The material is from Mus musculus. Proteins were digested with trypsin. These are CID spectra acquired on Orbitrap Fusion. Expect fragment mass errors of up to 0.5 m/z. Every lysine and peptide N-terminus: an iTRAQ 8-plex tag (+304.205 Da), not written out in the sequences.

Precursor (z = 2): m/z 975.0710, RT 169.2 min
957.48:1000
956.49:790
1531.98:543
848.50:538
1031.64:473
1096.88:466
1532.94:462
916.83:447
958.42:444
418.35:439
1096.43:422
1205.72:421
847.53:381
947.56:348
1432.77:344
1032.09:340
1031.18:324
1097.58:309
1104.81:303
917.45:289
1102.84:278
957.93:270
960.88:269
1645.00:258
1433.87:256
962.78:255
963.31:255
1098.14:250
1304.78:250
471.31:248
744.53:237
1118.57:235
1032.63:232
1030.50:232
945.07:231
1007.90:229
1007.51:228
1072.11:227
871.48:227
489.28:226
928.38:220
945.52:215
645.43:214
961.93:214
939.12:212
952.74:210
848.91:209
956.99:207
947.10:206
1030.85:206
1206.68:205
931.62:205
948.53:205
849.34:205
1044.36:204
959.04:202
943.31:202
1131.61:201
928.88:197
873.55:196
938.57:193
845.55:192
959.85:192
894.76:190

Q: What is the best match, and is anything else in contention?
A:
#1 IVQVTAADAFLDLIR (very strong)

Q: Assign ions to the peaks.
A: {"418.35": "b1", "489.28": "a2", "645.43": "b3", "744.53": "b4", "845.55": "b5", "847.53": "y7", "916.83": "b6", "945.52": "y8-NH3", "962.78": "y8", "1102.84": "b8", "1104.81": "y10", "1205.72": "y11", "1206.68": "y11 isotope", "1304.78": "y12", "1432.77": "y13", "1531.98": "y14", "1532.94": "y14 isotope", "1645.00": "b13-NH3"}

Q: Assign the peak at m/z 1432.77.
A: At m/z 1432.77 the ion is y13, which denotes the last 13 residues (QVTAADAFLDLIR), charge 1+.

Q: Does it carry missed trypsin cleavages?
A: None.

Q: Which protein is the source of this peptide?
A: Excitatory amino acid transporter 1 (Slc1a3, P56564), residues 161 to 175.